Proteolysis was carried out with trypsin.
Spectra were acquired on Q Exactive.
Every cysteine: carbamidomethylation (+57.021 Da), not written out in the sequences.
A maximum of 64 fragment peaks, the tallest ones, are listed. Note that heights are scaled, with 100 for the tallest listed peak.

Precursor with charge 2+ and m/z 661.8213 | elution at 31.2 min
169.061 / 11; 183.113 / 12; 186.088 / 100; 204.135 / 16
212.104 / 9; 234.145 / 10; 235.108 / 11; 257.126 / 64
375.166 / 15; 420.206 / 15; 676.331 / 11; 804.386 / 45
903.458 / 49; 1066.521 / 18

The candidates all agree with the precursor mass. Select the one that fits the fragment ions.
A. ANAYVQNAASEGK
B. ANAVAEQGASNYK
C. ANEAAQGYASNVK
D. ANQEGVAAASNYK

Pick A, ANAYVQNAASEGK. b and y ions matched to peaks: 8 for A, 3 for B, 1 for C and 1 for D.

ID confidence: high, 99%
Matched peaks: y2 at 204.135, y4 at 420.206, y7 at 676.331, y8 at 804.386, y9 at 903.458, y10 at 1066.521, b2 at 186.088, b3 at 257.126, b2-NH3 at 169.061, int AY at 235.108